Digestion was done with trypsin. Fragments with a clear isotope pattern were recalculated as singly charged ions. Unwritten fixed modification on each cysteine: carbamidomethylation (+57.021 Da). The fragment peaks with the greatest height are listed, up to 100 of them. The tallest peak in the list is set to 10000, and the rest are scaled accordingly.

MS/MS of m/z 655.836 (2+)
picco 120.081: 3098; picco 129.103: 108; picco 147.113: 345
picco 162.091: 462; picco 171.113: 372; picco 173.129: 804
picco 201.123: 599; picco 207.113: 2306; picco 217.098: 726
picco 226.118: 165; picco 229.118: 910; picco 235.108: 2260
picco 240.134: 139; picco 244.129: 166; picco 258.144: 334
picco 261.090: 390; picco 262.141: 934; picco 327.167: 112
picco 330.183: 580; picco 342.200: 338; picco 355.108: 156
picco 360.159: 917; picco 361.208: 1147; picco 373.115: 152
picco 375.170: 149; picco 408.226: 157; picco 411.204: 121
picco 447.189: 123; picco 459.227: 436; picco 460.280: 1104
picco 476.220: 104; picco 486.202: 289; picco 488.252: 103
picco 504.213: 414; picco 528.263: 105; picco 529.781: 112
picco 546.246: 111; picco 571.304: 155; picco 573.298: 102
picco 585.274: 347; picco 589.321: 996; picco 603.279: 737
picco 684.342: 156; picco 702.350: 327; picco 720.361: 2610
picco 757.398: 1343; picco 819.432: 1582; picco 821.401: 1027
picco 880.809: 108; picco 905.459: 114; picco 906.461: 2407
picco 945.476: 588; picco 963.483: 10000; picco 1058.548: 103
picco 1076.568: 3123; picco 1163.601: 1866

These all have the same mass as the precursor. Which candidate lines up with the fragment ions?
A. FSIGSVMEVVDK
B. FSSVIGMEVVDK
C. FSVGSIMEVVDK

Option A. Matching b and y ions: 12 for A, 9 for B and 9 for C.

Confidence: 99%
Fragment annotation: 120.081 imm(F) | 129.103 y1-H2O | 147.113 y1 | 171.113 internal IG | 173.129 internal SI-CO | 201.123 internal SI | 207.113 a2 | 217.098 b2-H2O | 229.118 internal EV | 235.108 b2 | 240.134 internal SIG-H2O | 244.129 y2-H2O | 258.144 internal SIG | 261.090 internal ME | 262.141 y2 | 330.183 b3-H2O | 360.159 internal VME | 361.208 y3 | 375.170 internal GSVM | 447.189 internal SVME | 459.227 internal VMEV | 460.280 y4 | 529.781 y10-H2O^2 | 589.321 y5 | 702.350 y6-H2O | 720.361 y6 | 819.432 y7 | 906.461 y8 | 945.476 y9-H2O | 963.483 y9 | 1058.548 y10-H2O | 1076.568 y10 | 1163.601 y11